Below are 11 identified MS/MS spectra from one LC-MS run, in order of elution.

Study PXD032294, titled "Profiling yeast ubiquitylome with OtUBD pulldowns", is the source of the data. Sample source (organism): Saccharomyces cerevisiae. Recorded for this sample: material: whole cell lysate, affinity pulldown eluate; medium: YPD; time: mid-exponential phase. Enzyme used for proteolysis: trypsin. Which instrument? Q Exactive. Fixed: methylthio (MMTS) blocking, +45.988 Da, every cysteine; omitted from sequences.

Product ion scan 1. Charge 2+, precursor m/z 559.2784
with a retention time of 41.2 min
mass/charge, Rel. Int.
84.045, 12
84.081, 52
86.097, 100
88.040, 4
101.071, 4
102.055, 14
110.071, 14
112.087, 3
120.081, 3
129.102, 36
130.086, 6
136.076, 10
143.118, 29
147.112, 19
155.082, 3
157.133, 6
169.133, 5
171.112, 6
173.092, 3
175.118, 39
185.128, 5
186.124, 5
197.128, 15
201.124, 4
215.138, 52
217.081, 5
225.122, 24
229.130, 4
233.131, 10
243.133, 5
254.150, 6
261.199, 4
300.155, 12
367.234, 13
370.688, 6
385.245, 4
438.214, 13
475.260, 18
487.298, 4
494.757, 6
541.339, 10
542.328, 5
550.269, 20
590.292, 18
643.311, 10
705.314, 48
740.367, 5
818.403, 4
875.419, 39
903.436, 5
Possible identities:
1. ELGIDDGRDK (confidence 0.99)
Backbone bonds with an ion: 7 of 9
Assignments:
147.11: y1+
475.26: y4+
590.29: y5+
705.31: y6+
818.40: y7+
875.42: y8+
438.21: y8++
494.76: y9++
243.13: b2+
300.16: b3+
129.10: y1-H2O+
130.09: y1-NH3+
225.12: b2-H2O+
102.06: a1+
215.14: a2+
550.27: precursor-H2O++
143.12: int. LG-CO
171.11: int. LG
84.05: E-H2O immonium
84.08: K-NH3 immonium
86.10: L/I immonium
88.04: D immonium
112.09: R-NH3 immonium

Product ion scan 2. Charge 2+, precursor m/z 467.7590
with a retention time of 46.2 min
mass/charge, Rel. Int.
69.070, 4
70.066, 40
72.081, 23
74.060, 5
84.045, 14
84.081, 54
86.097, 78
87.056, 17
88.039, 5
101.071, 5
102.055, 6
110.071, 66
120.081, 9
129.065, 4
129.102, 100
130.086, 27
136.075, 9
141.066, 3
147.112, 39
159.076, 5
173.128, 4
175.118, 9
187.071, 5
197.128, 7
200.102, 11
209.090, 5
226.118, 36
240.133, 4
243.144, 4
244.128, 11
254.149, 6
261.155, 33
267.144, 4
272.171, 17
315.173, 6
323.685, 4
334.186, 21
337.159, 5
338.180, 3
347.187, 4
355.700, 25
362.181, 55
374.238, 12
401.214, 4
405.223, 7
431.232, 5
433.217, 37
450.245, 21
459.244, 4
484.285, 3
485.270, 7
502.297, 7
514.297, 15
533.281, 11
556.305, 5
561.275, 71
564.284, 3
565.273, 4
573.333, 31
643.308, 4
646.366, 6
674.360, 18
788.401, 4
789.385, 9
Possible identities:
1. [-17.0265]-QLHAQINK (confidence 0.99)
Backbone bonds with an ion: 6 of 7
Assignments:
147.11: y1+
261.16: y2+
374.24: y3+
502.30: y4+
573.33: y5+
355.70: y6++
362.18: b3+
433.22: b4+
561.28: b5+
674.36: b6+
788.40: b7+
129.10: y1-H2O+
130.09: y1-NH3+
243.14: y2-H2O+
244.13: y2-NH3+
484.29: y4-H2O+
485.27: y4-NH3+
556.31: y5-NH3+
347.19: y6-NH3++
84.05: a1+
197.13: a2+
334.19: a3+
405.22: a4+
533.28: a5+
646.37: a6+
459.24: precursor-NH3++
200.10: int. AQ
337.16: int. HAQ
450.25: int. LHAQ
84.08: K-NH3 immonium
86.10: L/I immonium
87.06: N immonium
101.07: Q immonium
110.07: H immonium

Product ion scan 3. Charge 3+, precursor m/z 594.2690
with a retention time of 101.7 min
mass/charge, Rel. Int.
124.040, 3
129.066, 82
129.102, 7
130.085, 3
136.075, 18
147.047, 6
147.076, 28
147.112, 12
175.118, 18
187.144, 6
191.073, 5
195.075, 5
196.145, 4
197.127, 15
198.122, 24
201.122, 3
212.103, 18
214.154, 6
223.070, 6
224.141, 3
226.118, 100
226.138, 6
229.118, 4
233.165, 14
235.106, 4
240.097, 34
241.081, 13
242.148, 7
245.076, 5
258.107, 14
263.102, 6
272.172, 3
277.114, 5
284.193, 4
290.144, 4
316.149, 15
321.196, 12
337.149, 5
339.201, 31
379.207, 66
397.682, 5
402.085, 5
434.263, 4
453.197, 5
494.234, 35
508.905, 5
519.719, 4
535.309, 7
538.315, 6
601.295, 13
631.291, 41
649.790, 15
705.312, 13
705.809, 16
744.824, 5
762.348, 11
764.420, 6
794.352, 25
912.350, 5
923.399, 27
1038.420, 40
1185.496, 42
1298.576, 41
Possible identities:
1. EQPQLFDEYHDGFR (confidence 0.99)
Backbone bonds with an ion: 10 of 13
Assignments:
175.12: y1+
379.21: y3+
494.23: y4+
631.29: y5+
316.15: y5++
794.35: y6+
397.68: y6++
923.40: y7+
1038.42: y8+
519.72: y8++
1185.50: y9+
1298.58: y10+
649.79: y10++
762.35: y12++
258.11: b2+
453.20: y7-H2O++
705.31: y11-NH3++
240.10: b2-H2O+
241.08: b2-NH3+
337.15: b3-H2O+
198.12: int. QP-CO
214.15: int. QL-CO
226.12: int. QP
235.11: int. FD-CO
242.15: int. QL
245.08: int. DE
263.10: int. FD
339.20: int. PQL
601.30: int. PQLFD
136.08: Y immonium
705.81: y11-NH3++ iso1

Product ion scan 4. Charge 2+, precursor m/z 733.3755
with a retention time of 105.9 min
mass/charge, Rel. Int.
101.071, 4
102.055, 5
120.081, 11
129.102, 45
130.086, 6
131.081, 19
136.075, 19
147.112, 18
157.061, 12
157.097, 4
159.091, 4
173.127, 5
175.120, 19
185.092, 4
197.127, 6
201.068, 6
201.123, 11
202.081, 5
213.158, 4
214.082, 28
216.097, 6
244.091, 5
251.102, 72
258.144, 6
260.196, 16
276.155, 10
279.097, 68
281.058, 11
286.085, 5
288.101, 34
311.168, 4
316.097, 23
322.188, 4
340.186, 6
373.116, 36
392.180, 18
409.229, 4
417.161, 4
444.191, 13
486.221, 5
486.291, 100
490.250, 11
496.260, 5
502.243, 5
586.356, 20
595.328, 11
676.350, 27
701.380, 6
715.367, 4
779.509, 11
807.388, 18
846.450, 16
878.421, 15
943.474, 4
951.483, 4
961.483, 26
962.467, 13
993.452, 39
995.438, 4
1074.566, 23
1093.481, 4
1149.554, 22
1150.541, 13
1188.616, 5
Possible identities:
1. DYILDSSSVPLEK (confidence 0.99)
Backbone bonds with an ion: 7 of 12
Assignments:
147.11: y1+
276.16: y2+
486.29: y4+
846.45: y8+
961.48: y9+
1074.57: y10+
279.10: b2+
392.18: b3+
129.10: y1-H2O+
130.09: y1-NH3+
258.14: y2-H2O+
943.47: y9-H2O+
251.10: a2+
340.19: int. PLE
102.06: E immonium
136.08: Y immonium

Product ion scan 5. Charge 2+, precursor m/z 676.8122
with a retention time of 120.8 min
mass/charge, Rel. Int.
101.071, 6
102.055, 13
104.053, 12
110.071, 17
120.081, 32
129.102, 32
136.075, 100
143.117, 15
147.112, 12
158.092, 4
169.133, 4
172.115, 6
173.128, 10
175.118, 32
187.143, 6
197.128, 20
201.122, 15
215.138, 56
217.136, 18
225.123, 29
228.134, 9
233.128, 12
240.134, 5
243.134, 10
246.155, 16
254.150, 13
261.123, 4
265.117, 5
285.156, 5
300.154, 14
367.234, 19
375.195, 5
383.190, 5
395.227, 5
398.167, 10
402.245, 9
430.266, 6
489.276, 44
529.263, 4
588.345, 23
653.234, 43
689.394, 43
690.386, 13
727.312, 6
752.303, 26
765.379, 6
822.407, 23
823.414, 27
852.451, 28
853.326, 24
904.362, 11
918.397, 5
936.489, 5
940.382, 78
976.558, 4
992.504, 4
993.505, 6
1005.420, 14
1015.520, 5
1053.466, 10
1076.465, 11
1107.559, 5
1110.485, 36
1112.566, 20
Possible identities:
1. ELGLSTVCEEAR (confidence 0.99)
Backbone bonds with an ion: 8 of 11
Assignments:
175.12: y1+
246.16: y2+
375.20: y3+
653.23: y5+
752.30: y6+
940.38: y8+
1053.47: y9+
1110.49: y10+
243.13: b2+
300.15: b3+
158.09: y1-NH3+
225.12: b2-H2O+
395.23: b4-H2O+
102.06: a1+
215.14: a2+
Probable co-eluting peptide: GDLSGVGDVDPYYTVSLNR (3+), giving y3+ 402.25, y4+ 489.28, b6+ 529.26, y5+ 588.35, y6+ 689.39, y7+ 852.45, y8+ 1015.52, y9+ 1112.57

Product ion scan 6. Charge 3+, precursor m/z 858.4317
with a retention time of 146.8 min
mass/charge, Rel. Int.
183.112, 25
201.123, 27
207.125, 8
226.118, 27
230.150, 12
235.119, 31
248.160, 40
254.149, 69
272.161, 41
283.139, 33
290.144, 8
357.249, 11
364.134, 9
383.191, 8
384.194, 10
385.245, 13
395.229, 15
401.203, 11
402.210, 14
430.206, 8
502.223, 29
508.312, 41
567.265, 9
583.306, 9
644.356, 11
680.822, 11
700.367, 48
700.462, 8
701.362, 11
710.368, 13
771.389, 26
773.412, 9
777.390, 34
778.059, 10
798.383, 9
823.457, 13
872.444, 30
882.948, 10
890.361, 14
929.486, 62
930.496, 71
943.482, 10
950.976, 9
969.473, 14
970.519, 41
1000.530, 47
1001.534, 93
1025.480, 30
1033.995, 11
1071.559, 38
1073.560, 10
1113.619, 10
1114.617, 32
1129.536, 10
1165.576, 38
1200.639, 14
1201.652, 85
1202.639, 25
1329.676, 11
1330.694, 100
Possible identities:
1. GSVPANFHGNSLSPHTFISDLFTK (confidence 0.90)
Backbone bonds with an ion: 9 of 23
Assignments:
248.16: y2+
395.23: y3+
508.31: y4+
710.37: y6+
823.46: y7+
970.52: y8+
1071.56: y9+
950.98: y17++
1165.58: y21++
777.39: y21+++
230.15: y2-H2O+
226.12: b3-H2O+

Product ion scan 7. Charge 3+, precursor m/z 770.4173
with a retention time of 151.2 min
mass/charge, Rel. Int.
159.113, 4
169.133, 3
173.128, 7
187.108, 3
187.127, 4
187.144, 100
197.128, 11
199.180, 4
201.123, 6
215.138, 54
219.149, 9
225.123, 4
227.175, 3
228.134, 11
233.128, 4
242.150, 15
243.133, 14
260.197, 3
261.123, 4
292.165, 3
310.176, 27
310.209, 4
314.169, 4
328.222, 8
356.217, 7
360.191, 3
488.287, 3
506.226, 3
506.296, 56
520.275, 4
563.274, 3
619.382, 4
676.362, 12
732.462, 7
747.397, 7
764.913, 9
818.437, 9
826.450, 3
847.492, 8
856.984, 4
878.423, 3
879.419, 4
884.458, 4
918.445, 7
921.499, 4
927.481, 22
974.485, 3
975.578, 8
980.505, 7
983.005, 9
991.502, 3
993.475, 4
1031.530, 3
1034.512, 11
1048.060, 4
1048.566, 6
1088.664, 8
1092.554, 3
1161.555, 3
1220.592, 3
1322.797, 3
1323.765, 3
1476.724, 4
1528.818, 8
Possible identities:
1. TILQSDQNSSFIKDILPVYK (confidence 0.99)
Backbone bonds with an ion: 11 of 19
Assignments:
310.18: y2+
506.30: y4+
619.38: y5+
732.46: y6+
847.49: y7+
975.58: y8+
1088.66: y9+
826.45: y14++
927.48: y16++
991.50: y17++
1048.06: y18++
215.14: b2+
328.22: b3+
292.17: y2-H2O+
488.29: y4-H2O+
983.01: y17-NH3++
197.13: b2-H2O+
310.21: b3-H2O+
187.14: a2+
199.18: int. IL-CO
227.18: int. IL
242.15: int. LQ
360.19: int. PVY
1048.57: y18++ iso1

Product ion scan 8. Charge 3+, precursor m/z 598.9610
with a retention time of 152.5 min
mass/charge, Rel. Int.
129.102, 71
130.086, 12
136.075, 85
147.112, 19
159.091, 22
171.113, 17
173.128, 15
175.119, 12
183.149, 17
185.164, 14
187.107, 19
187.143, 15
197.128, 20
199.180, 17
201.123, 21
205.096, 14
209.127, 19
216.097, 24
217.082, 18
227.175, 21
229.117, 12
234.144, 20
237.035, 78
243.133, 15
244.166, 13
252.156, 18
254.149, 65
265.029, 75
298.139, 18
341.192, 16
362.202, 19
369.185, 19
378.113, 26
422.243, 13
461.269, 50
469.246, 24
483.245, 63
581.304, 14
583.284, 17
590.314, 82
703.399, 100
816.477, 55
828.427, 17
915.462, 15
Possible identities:
1. DCIVDTASQLLEVQSK (confidence 0.99)
Backbone bonds with an ion: 9 of 15
Assignments:
147.11: y1+
234.14: y2+
362.20: y3+
461.27: y4+
590.31: y5+
703.40: y6+
816.48: y7+
265.03: b2+
378.11: b3+
129.10: y1-H2O+
130.09: y1-NH3+
237.04: a2+
199.18: int. LL-CO
201.12: int. EV-CO
216.10: int. SQ
217.08: int. DT
227.18: int. LL
229.12: int. EV
243.13: int. LE

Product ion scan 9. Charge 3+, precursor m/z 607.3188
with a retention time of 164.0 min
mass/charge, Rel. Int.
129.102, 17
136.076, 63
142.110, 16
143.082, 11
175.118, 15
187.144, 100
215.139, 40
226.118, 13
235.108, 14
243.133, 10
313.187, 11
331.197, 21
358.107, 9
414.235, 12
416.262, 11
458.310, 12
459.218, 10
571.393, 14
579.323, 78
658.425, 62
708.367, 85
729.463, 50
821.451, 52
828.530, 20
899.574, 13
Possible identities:
1. TLAQVEDELLEYIQR (confidence 0.99)
Backbone bonds with an ion: 7 of 14
Assignments:
175.12: y1+
416.26: y3+
579.32: y4+
708.37: y5+
821.45: y6+
215.14: b2+
414.24: b4+
187.14: a2+
243.13: int. EL
313.19: int. LAQ
136.08: Y immonium

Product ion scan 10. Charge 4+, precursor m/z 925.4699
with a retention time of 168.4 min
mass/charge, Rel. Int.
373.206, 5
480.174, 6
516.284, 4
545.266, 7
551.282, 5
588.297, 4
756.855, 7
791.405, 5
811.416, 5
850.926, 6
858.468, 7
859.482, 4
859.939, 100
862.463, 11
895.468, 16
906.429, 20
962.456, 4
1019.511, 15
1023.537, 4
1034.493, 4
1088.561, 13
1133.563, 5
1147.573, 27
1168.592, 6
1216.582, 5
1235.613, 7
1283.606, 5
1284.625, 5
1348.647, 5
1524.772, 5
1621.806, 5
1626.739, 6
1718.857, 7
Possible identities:
1. IPGFTFQDLQSNYDLGLAPPLQDFYTVLSSSHK (confidence 0.90)
Backbone bonds with an ion: 15 of 32
Assignments:
545.27: y5+
858.47: y8+
1168.59: y10+
1283.61: y11+
1524.77: y13+
1621.81: y14+
811.42: y14++
1718.86: y15+
859.94: y15++
895.47: y16++
516.28: b5+
791.41: b7+
906.43: b8+
1019.51: b9+
1147.57: b10+
1348.65: b12+
1626.74: b14+
850.93: y15-H2O++
1216.58: b11-H2O+
480.17: int. SNYD
551.28: int. PPLQD

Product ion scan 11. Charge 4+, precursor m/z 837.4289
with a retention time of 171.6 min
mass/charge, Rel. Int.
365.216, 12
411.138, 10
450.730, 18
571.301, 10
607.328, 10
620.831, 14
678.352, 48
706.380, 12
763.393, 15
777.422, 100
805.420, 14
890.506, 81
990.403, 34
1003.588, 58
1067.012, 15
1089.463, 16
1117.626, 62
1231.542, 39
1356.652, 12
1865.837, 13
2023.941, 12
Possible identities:
1. ALDAVHAVLLNPPVAPTAEHVAAVFVADFCDK (confidence 0.90)
Backbone bonds with an ion: 12 of 31
Assignments:
411.14: y3+
990.40: y8+
1089.46: y9+
1231.54: y11+
1865.84: y17+
1067.01: y20++
607.33: b6+
678.35: b7+
777.42: b8+
890.51: b9+
1003.59: b10+
1117.63: b11+
365.22: int. PPVA